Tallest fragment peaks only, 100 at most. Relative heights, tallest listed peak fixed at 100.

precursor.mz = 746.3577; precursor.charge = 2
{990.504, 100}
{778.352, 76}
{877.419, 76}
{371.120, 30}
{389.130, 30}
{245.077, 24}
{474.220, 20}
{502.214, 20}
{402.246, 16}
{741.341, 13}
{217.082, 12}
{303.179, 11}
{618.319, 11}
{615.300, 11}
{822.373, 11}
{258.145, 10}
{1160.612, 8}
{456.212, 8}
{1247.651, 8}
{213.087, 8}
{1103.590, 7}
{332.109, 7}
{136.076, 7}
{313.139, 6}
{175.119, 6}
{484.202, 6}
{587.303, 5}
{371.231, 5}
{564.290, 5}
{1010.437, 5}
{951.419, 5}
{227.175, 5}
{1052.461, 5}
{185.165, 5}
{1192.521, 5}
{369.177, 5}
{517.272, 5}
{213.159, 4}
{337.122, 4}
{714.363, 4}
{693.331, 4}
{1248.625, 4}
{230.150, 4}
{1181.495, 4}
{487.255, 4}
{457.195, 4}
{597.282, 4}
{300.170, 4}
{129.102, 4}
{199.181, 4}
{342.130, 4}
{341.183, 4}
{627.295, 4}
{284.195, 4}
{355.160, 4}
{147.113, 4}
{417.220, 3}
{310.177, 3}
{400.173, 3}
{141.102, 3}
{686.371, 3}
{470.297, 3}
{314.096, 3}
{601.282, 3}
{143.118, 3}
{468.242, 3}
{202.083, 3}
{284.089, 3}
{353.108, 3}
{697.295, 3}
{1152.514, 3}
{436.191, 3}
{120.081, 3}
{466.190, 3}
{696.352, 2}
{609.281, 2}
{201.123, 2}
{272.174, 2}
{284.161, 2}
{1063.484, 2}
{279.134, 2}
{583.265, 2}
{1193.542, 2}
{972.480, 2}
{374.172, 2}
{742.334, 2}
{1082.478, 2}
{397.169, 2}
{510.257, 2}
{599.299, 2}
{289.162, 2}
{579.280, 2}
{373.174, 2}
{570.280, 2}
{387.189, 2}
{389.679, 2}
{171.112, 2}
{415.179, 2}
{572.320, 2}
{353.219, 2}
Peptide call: DESGILVC(+57.02)TDVGAR, probability 99%
Formula: C60H102N18O24S
Monoisotopic mass: 1490.7035 Da
Mass error: -1.8 ppm
Share of listed intensity explained: 71%
Bond coverage: 11 of 13
From protein: ATP-dependent RNA helicase MSS116, mitochondrial (MSS116, P15424)
Assigned peaks: 990.50 [y9], 778.35 [y7], 877.42 [y8], 371.12 [b4-18], 389.13 [b4], 245.08 [b2], 474.22 [a5], 502.21 [b5], 402.25 [y4], 217.08 [a2], 303.18 [y3], 618.32 [y6], 615.30 [b6], 258.15 [internal SGI], 1160.61 [y11], 1247.65 [y12], 1103.59 [y10], 332.11 [b3], 175.12 [y1], 484.20 [b5-18], 587.30 [a6], 371.23 [internal SGIL], 227.18 [internal IL], 185.17 [internal LV-28], 517.27 [y5], 213.16 [internal LV], 714.36 [b7], 597.28 [b6-18], 199.18 [internal IL-28], 284.20 [internal GIL], 686.37 [a7], 314.10 [b3-18], 143.12 [internal GI-28], 696.35 [b7-18], 373.17 [internal TDVG], 387.19 [internal ESGI], 389.68 [y7^2], 171.11 [internal GI]

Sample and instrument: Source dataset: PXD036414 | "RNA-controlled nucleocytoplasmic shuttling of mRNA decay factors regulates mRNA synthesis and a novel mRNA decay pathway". The material is from Saccharomyces cerevisiae. Sample details: treatment: anti-FLAG pull-down (bait Xrn1-FLAG); extract: SDS-PAGE in-gel tryptic digest. The protease used was trypsin. Mass spectrometer Q Exactive, fragmentation HCD.